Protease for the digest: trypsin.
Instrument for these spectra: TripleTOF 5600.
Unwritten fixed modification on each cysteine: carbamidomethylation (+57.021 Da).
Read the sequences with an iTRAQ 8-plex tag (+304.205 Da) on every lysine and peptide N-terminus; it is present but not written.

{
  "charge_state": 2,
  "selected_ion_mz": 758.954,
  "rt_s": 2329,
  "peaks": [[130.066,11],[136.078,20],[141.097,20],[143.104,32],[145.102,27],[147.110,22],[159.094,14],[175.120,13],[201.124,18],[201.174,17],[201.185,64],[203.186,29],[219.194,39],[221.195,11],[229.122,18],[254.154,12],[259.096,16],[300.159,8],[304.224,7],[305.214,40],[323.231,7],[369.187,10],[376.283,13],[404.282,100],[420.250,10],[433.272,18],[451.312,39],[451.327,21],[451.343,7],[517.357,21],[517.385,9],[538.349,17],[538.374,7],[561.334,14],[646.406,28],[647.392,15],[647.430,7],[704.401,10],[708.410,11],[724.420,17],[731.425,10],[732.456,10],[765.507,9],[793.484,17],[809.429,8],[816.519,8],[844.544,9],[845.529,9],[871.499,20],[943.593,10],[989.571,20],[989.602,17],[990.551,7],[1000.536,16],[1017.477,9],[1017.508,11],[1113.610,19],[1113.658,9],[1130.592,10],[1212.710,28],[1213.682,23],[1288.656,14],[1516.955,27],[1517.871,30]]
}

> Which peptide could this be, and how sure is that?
{"VLEFWSK": 0.99}

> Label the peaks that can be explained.
451.312 [y1], 538.349 [y2], 724.420 [y3], 871.499 [y4], 1000.536 [y5], 1113.610 [y6], 404.282 [b1], 517.357 [b2], 646.406 [b3], 793.484 [b4], 376.283 [a1], 159.094 [immonium W], 305.214 [intact tag]

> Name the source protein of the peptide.
isoleucine--tRNA ligase (Ahy_A05g024756, A0A445D7A9), residues 19 to 25; it is shared, with other genes numbering 1.

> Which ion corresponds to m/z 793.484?
The identity of the m/z 793.484 peak is b4: the first 4 residues (VLEF), charge 1+.